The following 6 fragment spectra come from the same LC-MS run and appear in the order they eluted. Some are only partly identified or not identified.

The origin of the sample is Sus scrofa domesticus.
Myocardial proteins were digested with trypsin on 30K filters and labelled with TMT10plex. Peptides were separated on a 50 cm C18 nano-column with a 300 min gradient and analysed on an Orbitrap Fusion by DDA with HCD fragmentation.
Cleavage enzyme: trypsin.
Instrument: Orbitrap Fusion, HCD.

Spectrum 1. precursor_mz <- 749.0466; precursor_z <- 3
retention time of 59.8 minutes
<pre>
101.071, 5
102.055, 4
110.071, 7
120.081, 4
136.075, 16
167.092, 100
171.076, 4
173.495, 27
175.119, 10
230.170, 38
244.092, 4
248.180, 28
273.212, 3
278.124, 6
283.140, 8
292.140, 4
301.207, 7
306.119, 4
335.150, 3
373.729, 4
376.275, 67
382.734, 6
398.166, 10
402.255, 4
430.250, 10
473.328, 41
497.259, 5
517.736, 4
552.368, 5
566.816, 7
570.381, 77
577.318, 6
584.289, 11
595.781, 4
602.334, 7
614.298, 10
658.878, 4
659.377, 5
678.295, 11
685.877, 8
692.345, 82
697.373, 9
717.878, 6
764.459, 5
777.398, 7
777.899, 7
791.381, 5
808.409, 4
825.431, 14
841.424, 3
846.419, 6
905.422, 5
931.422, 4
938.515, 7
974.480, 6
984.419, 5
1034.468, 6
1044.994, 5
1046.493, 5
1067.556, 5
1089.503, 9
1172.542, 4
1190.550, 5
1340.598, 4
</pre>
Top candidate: (tmt)-AEFDPGQDTYQH(cam)PPK(tmt), 90%
Peaks accounted for:
<pre>
101.071, 5 [Q immonium]
102.055, 4 [E immonium]
110.071, 7 [H immonium]
120.081, 4 [F immonium]
136.075, 16 [Y immonium]
167.092, 100 [?]
171.076, 4 [?]
173.495, 27 [?]
175.119, 10 [?]
230.170, 38 [whole tag]
244.092, 4 [internal-QD]
248.180, 28 [?]
273.212, 3 [a1]
278.124, 6 [?]
283.140, 8 [internal-PGQ]
292.140, 4 [internal-H(cam)P]
301.207, 7 [b1]
306.119, 4 [?]
335.150, 3 [?]
373.729, 4 [?]
376.275, 67 [y1]
382.734, 6 [y4^2+]
398.166, 10 [internal-DPGQ]
402.255, 4 [a2]
430.250, 10 [b2]
473.328, 41 [y2]
497.259, 5 [?]
517.736, 4 [?]
552.368, 5 [y3-H2O]
566.816, 7 [?]
570.381, 77 [y3]
577.318, 6 [b3]
584.289, 11 [?]
595.781, 4 [?]
602.334, 7 [?]
614.298, 10 [?]
658.878, 4 [?]
659.377, 5 [?]
678.295, 11 [?]
685.877, 8 [?]
692.345, 82 [b4]
697.373, 9 [?]
717.878, 6 [?]
764.459, 5 [y4]
777.398, 7 [y11^2+]
777.899, 7 [y11^2+ 13C]
791.381, 5 [?]
808.409, 4 [?]
825.431, 14 [?]
841.424, 3 [?]
846.419, 6 [b6]
905.422, 5 [?]
931.422, 4 [?]
938.515, 7 [?]
974.480, 6 [b7]
984.419, 5 [?]
1034.468, 6 [?]
1044.994, 5 [?]
1046.493, 5 [?]
1067.556, 5 [?]
1089.503, 9 [b8]
1172.542, 4 [b9-H2O]
1190.550, 5 [b9]
1340.598, 4 [?]
</pre>

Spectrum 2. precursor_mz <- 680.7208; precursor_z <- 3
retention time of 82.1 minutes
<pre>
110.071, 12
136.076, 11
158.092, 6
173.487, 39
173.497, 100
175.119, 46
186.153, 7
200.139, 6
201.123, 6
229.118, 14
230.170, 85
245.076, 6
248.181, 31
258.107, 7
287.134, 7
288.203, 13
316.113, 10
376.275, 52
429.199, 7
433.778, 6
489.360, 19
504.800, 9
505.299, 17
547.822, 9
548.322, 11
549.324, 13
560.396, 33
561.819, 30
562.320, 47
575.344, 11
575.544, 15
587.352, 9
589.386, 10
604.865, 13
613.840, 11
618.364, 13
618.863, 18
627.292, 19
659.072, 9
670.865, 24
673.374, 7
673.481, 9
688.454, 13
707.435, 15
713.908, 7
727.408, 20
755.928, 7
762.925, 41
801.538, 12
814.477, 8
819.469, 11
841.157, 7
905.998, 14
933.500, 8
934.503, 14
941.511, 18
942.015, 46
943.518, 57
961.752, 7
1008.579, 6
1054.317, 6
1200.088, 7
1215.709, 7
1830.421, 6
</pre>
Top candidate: (tmt)-ANDD(-h2o)LK(tmt)ENIAIVER, 45% / (tmt)-AND(-h2o)DLK(tmt)ENIAIVER, 40% / anything else, 15%
Localization is not certain.
Peaks accounted for, taking the likeliest candidate:
<pre>
110.071, 12 [?]
136.076, 11 [?]
158.092, 6 [y1-NH3]
173.487, 39 [?]
173.497, 100 [?]
175.119, 46 [y1]
186.153, 7 [?]
200.139, 6 [?]
201.123, 6 [?]
229.118, 14 [?]
230.170, 85 [whole tag]
245.076, 6 [?]
248.181, 31 [?]
258.107, 7 [?]
287.134, 7 [y2-NH3]
288.203, 13 [?]
316.113, 10 [?]
376.275, 52 [?]
429.199, 7 [?]
433.778, 6 [?]
489.360, 19 [?]
504.800, 9 [?]
505.299, 17 [?]
547.822, 9 [?]
548.322, 11 [?]
549.324, 13 [b6^2+]
560.396, 33 [?]
561.819, 30 [?]
562.320, 47 [?]
575.344, 11 [?]
575.544, 15 [?]
587.352, 9 [y5]
589.386, 10 [?]
604.865, 13 [?]
613.840, 11 [b7^2+]
618.364, 13 [?]
618.863, 18 [?]
627.292, 19 [b4]
659.072, 9 [?]
670.865, 24 [b8^2+]
673.374, 7 [?]
673.481, 9 [?]
688.454, 13 [?]
707.435, 15 [y10^2+]
713.908, 7 [?]
727.408, 20 [b9^2+]
755.928, 7 [?]
762.925, 41 [b10^2+]
801.538, 12 [?]
814.477, 8 [y7]
819.469, 11 [b11^2+]
841.157, 7 [?]
905.998, 14 [?]
933.500, 8 [?]
934.503, 14 [?]
941.511, 18 [?]
942.015, 46 [?]
943.518, 57 [y8]
961.752, 7 [?]
1008.579, 6 [?]
1054.317, 6 [?]
1200.088, 7 [?]
1215.709, 7 [?]
1830.421, 6 [?]
</pre>

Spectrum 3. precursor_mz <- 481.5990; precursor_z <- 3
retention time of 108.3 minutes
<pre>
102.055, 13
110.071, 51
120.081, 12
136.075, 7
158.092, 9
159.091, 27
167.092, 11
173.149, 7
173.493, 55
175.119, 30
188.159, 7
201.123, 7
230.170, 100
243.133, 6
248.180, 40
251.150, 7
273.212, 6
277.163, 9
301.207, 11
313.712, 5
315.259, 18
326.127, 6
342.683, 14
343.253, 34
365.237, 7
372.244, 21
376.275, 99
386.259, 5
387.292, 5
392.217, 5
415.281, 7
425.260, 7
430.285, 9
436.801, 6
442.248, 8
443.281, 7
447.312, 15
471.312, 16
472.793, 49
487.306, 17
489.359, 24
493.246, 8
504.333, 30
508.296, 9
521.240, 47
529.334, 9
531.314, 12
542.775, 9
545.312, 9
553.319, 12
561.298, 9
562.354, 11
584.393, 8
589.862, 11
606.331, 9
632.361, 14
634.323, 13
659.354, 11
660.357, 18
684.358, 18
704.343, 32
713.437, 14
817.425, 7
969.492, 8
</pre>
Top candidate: (tmt)-IMGEVMH(cam)ALR, 90%
Peaks accounted for:
<pre>
102.055, 13 [E immonium]
110.071, 51 [H immonium]
120.081, 12 [?]
136.075, 7 [?]
158.092, 9 [y1-NH3]
159.091, 27 [?]
167.092, 11 [?]
173.149, 7 [?]
173.493, 55 [?]
175.119, 30 [y1]
188.159, 7 [?]
201.123, 7 [?]
230.170, 100 [whole tag]
243.133, 6 [?]
248.180, 40 [?]
251.150, 7 [?]
273.212, 6 [?]
277.163, 9 [y4^2+]
301.207, 11 [?]
313.712, 5 [?]
315.259, 18 [a1]
326.127, 6 [?]
342.683, 14 [y5^2+]
343.253, 34 [b1]
365.237, 7 [?]
372.244, 21 [?]
376.275, 99 [?]
386.259, 5 [?]
387.292, 5 [?]
392.217, 5 [y6^2+]
415.281, 7 [?]
425.260, 7 [?]
430.285, 9 [?]
436.801, 6 [?]
442.248, 8 [?]
443.281, 7 [?]
447.312, 15 [?]
471.312, 16 [?]
472.793, 49 [?]
487.306, 17 [?]
489.359, 24 [?]
493.246, 8 [?]
504.333, 30 [?]
508.296, 9 [?]
521.240, 47 [?]
529.334, 9 [?]
531.314, 12 [b3]
542.775, 9 [b7^2+]
545.312, 9 [?]
553.319, 12 [y4]
561.298, 9 [?]
562.354, 11 [?]
584.393, 8 [?]
589.862, 11 [?]
606.331, 9 [?]
632.361, 14 [a4]
634.323, 13 [?]
659.354, 11 [?]
660.357, 18 [b4]
684.358, 18 [y5]
704.343, 32 [?]
713.437, 14 [?]
817.425, 7 [?]
969.492, 8 [y8]
</pre>

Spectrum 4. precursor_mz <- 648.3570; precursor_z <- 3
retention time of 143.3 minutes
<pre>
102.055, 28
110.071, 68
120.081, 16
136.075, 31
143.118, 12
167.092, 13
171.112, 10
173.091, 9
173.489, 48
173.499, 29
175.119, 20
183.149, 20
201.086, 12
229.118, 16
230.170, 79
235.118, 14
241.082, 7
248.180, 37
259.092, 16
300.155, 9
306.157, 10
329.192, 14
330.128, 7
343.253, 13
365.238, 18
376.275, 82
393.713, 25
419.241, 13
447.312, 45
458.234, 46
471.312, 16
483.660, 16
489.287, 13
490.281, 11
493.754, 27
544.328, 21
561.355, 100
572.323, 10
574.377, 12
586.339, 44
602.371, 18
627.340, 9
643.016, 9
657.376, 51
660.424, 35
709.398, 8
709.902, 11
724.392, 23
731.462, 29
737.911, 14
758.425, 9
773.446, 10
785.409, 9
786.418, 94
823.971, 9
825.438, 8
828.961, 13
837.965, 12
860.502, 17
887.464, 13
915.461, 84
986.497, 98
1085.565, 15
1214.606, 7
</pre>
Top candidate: (tmt)-LQEAEEGVEAAHAK(tmt) at M+3, 99%
Peaks accounted for:
<pre>
102.055, 28 [E immonium]
110.071, 68 [H immonium]
120.081, 16 [?]
136.075, 31 [?]
143.118, 12 [?]
167.092, 13 [?]
171.112, 10 [?]
173.091, 9 [?]
173.489, 48 [?]
173.499, 29 [?]
175.119, 20 [?]
183.149, 20 [?]
201.086, 12 [?]
229.118, 16 [?]
230.170, 79 [whole tag]
235.118, 14 [?]
241.082, 7 [?]
248.180, 37 [?]
259.092, 16 [?]
300.155, 9 [internal-VEA]
306.157, 10 [?]
329.192, 14 [?]
330.128, 7 [internal-EAE]
343.253, 13 [b1]
365.238, 18 [?]
376.275, 82 [y1]
393.713, 25 [?]
419.241, 13 [y6-H2O^2+]
447.312, 45 [y2]
458.234, 46 [?]
471.312, 16 [b2]
483.660, 16 [?]
489.287, 13 [?]
490.281, 11 [?]
493.754, 27 [?]
544.328, 21 [?]
561.355, 100 [?]
572.323, 10 [?]
574.377, 12 [?]
586.339, 44 [?]
602.371, 18 [?]
627.340, 9 [?]
643.016, 9 [?]
657.376, 51 [?]
660.424, 35 [?]
709.398, 8 [?]
709.902, 11 [?]
724.392, 23 [?]
731.462, 29 [?]
737.911, 14 [?]
758.425, 9 [?]
773.446, 10 [?]
785.409, 9 [?]
786.418, 94 [?]
823.971, 9 [?]
825.438, 8 [?]
828.961, 13 [?]
837.965, 12 [?]
860.502, 17 [?]
887.464, 13 [?]
915.461, 84 [?]
986.497, 98 [b7]
1085.565, 15 [b8]
1214.606, 7 [b9]
</pre>

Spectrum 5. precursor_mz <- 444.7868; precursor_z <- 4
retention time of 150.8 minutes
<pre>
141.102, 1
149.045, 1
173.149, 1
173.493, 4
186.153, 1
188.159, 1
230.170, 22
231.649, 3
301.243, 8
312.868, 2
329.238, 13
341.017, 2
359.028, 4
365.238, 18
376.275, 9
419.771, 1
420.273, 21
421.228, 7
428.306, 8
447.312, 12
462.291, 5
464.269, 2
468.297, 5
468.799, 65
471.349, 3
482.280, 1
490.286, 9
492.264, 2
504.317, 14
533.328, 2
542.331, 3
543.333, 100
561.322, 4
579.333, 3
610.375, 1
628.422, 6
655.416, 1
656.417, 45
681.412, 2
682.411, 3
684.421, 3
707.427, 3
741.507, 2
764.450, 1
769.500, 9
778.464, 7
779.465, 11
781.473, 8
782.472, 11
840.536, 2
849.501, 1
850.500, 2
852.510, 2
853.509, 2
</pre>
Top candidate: unidentified

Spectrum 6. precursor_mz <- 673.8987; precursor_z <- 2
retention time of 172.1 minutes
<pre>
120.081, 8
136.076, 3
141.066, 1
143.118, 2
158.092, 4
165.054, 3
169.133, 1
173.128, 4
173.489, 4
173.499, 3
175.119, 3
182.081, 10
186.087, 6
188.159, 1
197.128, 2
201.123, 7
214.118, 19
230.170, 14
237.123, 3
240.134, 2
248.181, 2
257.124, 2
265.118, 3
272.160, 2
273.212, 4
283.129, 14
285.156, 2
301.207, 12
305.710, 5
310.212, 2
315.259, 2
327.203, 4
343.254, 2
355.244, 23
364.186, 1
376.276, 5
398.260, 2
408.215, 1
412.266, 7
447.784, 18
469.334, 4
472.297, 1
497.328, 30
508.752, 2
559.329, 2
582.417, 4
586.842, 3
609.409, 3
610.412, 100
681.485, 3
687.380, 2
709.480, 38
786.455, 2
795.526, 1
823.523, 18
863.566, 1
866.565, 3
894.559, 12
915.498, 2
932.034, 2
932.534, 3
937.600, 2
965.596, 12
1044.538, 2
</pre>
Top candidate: (tmt)-APVLVNAAVTY, 99%
Peaks accounted for:
<pre>
120.081, 8 [?]
136.076, 3 [Y immonium]
141.066, 1 [?]
143.118, 2 [?]
158.092, 4 [internal-NA-CO]
165.054, 3 [?]
169.133, 1 [internal-PV-CO]
173.128, 4 [internal-VT-CO]
173.489, 4 [?]
173.499, 3 [?]
175.119, 3 [?]
182.081, 10 [y1]
186.087, 6 [internal-NA]
188.159, 1 [?]
197.128, 2 [internal-PV]
201.123, 7 [internal-VT]
214.118, 19 [internal-VN]
230.170, 14 [whole tag]
237.123, 3 [?]
240.134, 2 [?]
248.181, 2 [?]
257.124, 2 [internal-NAA]
265.118, 3 [y2-H2O]
272.160, 2 [internal-AVT]
273.212, 4 [a1]
283.129, 14 [y2]
285.156, 2 [internal-VNA]
301.207, 12 [b1]
305.710, 5 [?]
310.212, 2 [internal-PVL]
315.259, 2 [?]
327.203, 4 [internal-LVN]
343.254, 2 [?]
355.244, 23 [?]
364.186, 1 [y3-H2O]
376.276, 5 [?]
398.260, 2 [b2]
408.215, 1 [?]
412.266, 7 [?]
447.784, 18 [?]
469.334, 4 [a3]
472.297, 1 [?]
497.328, 30 [b3]
508.752, 2 [?]
559.329, 2 [?]
582.417, 4 [a4]
586.842, 3 [?]
609.409, 3 [?]
610.412, 100 [b4]
681.485, 3 [a5]
687.380, 2 [?]
709.480, 38 [b5]
786.455, 2 [?]
795.526, 1 [a6]
823.523, 18 [b6]
863.566, 1 [?]
866.565, 3 [a7]
894.559, 12 [b7]
915.498, 2 [?]
932.034, 2 [?]
932.534, 3 [?]
937.600, 2 [a8]
965.596, 12 [b8]
1044.538, 2 [?]
</pre>